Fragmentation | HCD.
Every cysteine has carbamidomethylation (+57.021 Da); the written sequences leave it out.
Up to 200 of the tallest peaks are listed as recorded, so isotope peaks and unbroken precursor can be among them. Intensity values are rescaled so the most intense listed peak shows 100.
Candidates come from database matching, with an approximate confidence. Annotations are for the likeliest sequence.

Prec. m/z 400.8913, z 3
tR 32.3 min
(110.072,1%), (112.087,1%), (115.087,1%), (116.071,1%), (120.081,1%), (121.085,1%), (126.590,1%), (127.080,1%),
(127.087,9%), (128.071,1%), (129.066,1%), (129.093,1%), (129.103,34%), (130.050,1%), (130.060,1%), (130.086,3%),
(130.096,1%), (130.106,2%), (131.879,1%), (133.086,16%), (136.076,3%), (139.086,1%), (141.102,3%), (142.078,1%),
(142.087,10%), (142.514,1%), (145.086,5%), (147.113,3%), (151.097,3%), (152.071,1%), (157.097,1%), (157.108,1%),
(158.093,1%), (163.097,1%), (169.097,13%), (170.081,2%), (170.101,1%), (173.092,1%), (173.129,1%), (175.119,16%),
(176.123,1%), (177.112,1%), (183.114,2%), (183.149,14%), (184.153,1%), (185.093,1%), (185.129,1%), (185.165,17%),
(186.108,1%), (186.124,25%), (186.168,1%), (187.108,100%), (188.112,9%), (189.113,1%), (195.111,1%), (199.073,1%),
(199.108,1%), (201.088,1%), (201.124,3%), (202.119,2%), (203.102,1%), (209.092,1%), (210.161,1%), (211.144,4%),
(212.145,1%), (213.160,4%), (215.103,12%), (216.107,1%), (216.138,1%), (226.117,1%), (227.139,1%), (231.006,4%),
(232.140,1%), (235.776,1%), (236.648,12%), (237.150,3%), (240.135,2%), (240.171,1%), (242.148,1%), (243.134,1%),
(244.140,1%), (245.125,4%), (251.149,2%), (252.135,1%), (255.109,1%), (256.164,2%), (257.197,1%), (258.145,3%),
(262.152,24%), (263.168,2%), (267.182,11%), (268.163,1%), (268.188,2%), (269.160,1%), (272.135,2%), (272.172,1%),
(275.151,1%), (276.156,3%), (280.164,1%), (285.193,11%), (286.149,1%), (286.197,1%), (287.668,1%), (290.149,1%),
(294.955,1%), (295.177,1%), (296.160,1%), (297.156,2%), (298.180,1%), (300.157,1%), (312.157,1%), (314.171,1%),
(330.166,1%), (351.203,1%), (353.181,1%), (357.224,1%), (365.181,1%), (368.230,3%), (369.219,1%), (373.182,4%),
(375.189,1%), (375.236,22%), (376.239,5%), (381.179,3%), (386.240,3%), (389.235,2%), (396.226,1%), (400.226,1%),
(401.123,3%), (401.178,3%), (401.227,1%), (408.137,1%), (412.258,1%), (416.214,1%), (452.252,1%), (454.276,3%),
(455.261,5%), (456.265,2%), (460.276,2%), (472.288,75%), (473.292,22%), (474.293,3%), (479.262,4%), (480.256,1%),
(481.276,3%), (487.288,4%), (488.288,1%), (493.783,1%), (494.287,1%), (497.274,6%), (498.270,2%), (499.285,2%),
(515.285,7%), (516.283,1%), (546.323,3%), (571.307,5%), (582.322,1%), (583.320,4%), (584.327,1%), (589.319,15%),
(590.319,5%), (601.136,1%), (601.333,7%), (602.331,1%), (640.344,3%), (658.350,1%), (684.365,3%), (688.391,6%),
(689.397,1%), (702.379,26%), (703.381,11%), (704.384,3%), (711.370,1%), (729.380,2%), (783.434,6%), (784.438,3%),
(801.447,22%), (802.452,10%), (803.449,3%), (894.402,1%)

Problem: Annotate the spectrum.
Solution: 175.119: y1 +R; 262.152: y2 +S; 375.236: y3 +I; 472.288: y4 +P; 236.648: y4^2+; 601.333: y5 +E; 702.379: y6 +T; 801.447: y7 +V; 493.783: y9^2+ +GK; 215.103: b2 +DV; 499.285: b5 +GKV; 729.380: b7 +TE; 157.108: y1-18; 158.093: y1-17; 244.140: y2-18; 245.125: y2-17; 357.224: y3-18; 454.276: y4-18; 455.261: y4-17; 684.365: y6-18; 783.434: y7-18; 481.276: b5-18; 582.322: b6-18; 711.370: b7-18; 187.108: a2; 129.103: int(VG-28); 157.097: int(VG); 173.129: int(VT-28); 183.114: int(VT-18); 183.149: int(PI-28); 186.124: int(GK); 201.124: int(VT); 211.144: int(PI); 285.193: int(VGK); 312.157: int(VTE-18); 330.166: int(VTE); 386.240: int(GKVT); 112.087: R-17 immonium; 176.123: y1 M+1; 184.153: int(PI-28) M+1; 188.112: a2 M+1; 189.113: a2 M+2; 212.145: int(PI) M+1; 216.107: b2 M+1; 237.150: y4^2+ M+1; 286.197: int(VGK) M+1; 376.239: y3 M+1; 456.265: y4-17 M+1; 473.292: y4 M+1; 474.293: y4 M+2; 602.331: y5 M+1; 703.381: y6 M+1; 704.384: y6 M+2; 784.438: y7-18 M+1; 802.452: y7 M+1; 803.449: y7 M+2

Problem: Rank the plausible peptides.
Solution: DVGKVTEPISR (99%)

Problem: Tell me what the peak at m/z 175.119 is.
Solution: Peak m/z 175.119 -> y1: the last residue (R), charge 1+.

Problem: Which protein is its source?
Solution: Rho GTPase-activating protein 15 (ARHGAP15, Q53QZ3), residues 48 to 58.